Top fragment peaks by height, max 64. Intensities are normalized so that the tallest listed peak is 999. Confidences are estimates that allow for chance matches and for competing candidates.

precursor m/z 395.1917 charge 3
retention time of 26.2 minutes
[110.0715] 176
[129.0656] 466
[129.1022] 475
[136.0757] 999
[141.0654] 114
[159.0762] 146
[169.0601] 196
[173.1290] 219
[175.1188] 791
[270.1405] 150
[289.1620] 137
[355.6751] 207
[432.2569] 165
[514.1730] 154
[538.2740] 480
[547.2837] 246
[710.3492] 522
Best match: EGSSLYDEKR (strong)
Modified residues: none | Matched intensity: 58%
Peaks accounted for: y1 at 175.1188; y3 at 432.2569; y4 at 547.2837; y5 at 710.3492; y5^2 at 355.6751; b2-H2O at 169.0601; a2 at 159.0762; imm Y at 136.0757

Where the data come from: The specimen is from Solanum lycopersicum. Sample conditions: strain: Micro-Tom; material: stamens from 10 mm floral buds. The proteins underwent trypsin digestion. Tandem mass spectra were obtained on Q Exactive.